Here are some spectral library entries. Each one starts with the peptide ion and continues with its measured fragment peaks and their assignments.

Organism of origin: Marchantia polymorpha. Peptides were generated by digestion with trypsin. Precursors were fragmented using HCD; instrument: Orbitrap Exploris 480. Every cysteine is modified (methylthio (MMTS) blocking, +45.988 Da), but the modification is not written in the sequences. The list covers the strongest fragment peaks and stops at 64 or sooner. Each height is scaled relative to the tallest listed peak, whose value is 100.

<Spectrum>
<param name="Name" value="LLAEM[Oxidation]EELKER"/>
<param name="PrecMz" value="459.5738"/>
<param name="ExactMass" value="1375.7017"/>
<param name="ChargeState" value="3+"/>
<mass>129.055 129.102 131.070 131.081 136.076 147.113 149.080 155.081 157.133 167.081 173.092 175.119 185.092 185.128 195.077 199.180 201.087 213.087 227.175 259.075 277.085 284.124 304.161 348.121 388.117 393.211 402.216 406.127 413.227 432.256 443.734 457.724 475.734 499.250 508.255 525.763 531.249 534.312 534.769 540.254 543.774 545.339 548.328 557.764 566.769 575.773 600.319 608.349 622.363 632.314 674.383 682.386 696.401 756.422 758.402 770.436 785.416 803.425 886.461 950.460 997.496 1015.504 1079.501 1086.544</mass>
<RelativeIntensity>4 14 8 5 4 4 5 8 16 5 39 29 4 14 6 100 32 6 20 10 11 4 19 7 4 7 4 5 5 28 32 4 41 33 13 11 27 6 6 20 59 32 4 5 6 48 11 6 5 13 36 4 8 4 5 9 7 49 42 20 4 10 7 4</RelativeIntensity>
<label>"" "" "" "" "" "" "" "" "int(LA-CO)" "" "int(AE-CO)" "y1" "" "int(LA)" "" "a2" "int(AE)" "" "b2" "int(EM[Oxidation]-H2O)" "int(EM[Oxidation])" "" "y2" "int(AEM[Oxidation])" "int(EM[Oxidation]E-H2O)" "y6-H2O 2+" "y6 2+" "int(EM[Oxidation]E)" "" "y3" "y7-CH4SO 2+" "" "y7 2+" "" "y8-CH4SO 2+" "" "y8-H2O 2+" "" "" "y8 2+" "y9-CH4SO 2+" "y4" "" "" "y9-H2O 2+" "y9 2+" "y10-CH4SO 2+" "" "" "y10 2+" "y5" "" "" "" "" "" "y6-H2O" "y6" "y7-CH4SO" "y7" "" "y8-CH4SO" "y8" "y9-CH4SO"</label>
</Spectrum>
Estimated confidence: 99%